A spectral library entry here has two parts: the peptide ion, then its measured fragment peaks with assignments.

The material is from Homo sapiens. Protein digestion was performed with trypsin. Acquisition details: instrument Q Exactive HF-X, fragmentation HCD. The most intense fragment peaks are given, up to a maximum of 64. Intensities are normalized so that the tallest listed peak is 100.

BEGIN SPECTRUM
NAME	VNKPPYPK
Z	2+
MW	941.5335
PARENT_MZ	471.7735
ProductMz;RelativeIntensity;ion
70.066;47;Imm-P
72.081;94;Imm-V
84.045;9;
84.081;38;Imm-K-NH3
86.097;38;
87.056;8;Imm-N
94.529;3;
101.071;4;
101.108;6;Imm-K
102.055;11;
110.072;9;
115.087;4;
129.102;100;y1-H2O
130.087;7;y1-NH3
136.075;17;Imm-Y
139.050;3;
147.113;19;y1
157.133;8;
169.097;9;
175.119;15;
185.128;3;
185.164;3;
186.124;6;a2
197.092;6;b2-NH3
198.123;5;
209.092;5;
214.118;12;b2
226.118;29;
226.154;12;
243.144;12;int(NK)
244.165;46;y2
262.149;9;
271.175;4;
274.186;3;
288.201;3;
325.185;4;b3-NH3
340.158;15;
348.704;26;
358.175;10;int(PPY)
365.216;4;y6^2+
391.192;6;
393.194;4;
407.228;3;y3
422.241;10;y7^2+
425.246;4;
453.244;10;
463.259;6;prec-NH3^2+
486.265;4;
504.278;7;y4
540.274;5;
554.252;4;
558.286;3;
583.314;5;
599.347;3;
601.334;64;y5
627.313;11;
645.320;8;
682.352;3;b6-NH3
696.403;17;
699.371;3;b6
716.354;5;
729.429;13;y6
757.413;3;
843.466;9;y7
END SPECTRUM
Probability correct: 99%